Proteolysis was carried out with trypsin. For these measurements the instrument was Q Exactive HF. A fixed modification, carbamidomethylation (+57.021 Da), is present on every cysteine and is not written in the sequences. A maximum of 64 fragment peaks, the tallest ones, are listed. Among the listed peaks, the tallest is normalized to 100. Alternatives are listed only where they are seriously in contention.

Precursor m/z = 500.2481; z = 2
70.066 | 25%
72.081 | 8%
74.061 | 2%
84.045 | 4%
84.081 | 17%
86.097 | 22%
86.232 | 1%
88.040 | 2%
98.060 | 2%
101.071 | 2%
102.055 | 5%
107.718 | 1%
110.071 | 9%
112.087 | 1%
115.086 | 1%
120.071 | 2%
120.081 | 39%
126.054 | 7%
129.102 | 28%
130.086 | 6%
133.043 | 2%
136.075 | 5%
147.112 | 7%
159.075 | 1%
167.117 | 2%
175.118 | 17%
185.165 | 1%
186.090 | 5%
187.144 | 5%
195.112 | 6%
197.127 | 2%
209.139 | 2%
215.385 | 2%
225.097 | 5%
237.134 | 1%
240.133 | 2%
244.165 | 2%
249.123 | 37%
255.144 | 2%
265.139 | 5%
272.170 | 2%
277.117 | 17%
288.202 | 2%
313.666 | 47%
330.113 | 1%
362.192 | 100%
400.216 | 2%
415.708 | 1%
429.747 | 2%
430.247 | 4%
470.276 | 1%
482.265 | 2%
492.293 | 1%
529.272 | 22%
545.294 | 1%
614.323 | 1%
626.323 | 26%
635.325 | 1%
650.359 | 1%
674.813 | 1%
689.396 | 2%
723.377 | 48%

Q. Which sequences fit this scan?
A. FEPPPQER
P(correct): 90%

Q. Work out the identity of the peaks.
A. y6^2 at 362.192 | y6 at 723.377 | y5^2 at 313.666 | F immonium at 120.081 | a2 at 249.123 | y5 at 626.323 | P immonium at 70.066 | y4 at 529.272 | y1 at 175.118 | b2 at 277.117 | internal-PP at 195.112 | y4^2 at 265.139 | E immonium at 102.055 | E-H2O immonium at 84.045 | internal-PP-CO at 167.117 | Q immonium at 101.071 | R-NH3 immonium at 112.087

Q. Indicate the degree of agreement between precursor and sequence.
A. With a calculated m/z of 500.2483, the error comes to -0.5 ppm.

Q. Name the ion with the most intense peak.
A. The peak at m/z 362.192 belongs to y6^2, i.e. the last 6 residues (PPPQER), charge 2+.

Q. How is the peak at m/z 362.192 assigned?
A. For m/z 362.192, the assignment is y6^2: the last 6 residues (PPPQER), charge 2+.

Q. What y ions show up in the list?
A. y1, y4, y5 and y6.